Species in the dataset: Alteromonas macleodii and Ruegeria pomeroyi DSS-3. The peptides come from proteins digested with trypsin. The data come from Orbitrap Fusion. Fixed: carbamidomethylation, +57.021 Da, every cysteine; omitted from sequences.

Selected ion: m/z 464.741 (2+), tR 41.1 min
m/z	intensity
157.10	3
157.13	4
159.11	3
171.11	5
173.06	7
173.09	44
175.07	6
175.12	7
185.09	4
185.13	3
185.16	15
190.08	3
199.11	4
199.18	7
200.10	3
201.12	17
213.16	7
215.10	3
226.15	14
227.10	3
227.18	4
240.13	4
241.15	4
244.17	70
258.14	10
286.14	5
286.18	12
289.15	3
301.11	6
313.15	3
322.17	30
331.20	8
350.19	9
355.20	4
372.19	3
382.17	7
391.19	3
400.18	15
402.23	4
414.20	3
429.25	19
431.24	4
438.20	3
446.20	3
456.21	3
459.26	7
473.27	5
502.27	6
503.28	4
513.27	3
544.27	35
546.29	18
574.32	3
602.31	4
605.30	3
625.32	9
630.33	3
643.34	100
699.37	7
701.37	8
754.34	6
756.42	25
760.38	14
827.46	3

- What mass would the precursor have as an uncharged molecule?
  Using (m/z − 1.00728) × 2, the mass is 927.467 Da.

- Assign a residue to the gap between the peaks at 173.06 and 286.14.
  The step is 113.08; leucine or isoleucine (L/I) has residue mass 113.08 and matches it.

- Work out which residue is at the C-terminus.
  K, lysine.

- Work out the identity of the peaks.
  internal PS-28 at 157.10; internal GI at 171.11; b2 at 173.06; internal PS at 185.09; y2-18 at 226.15; y2 at 244.17; a3 at 258.14; b3 at 286.14; y7(2+) at 322.17; y3 at 331.20; internal GIPS at 355.20; internal PSGAS at 400.18; y4 at 402.23; y5 at 459.26; y6 at 546.29; y7 at 643.34; y8 at 756.42

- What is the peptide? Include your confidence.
  1. N[Deamidated]GIPSGASPK (confidence 95%)

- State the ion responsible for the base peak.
  The ion y7 accounts for m/z 643.34: the last 7 residues (PSGASPK), charge 1+.

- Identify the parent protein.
  Metallo-beta-lactamase family protein (SPO3036, Q5LP16, Ruegeria pomeroyi), residues 529 to 538.

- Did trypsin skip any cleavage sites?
  No, none.

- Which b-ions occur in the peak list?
  b2 and b3.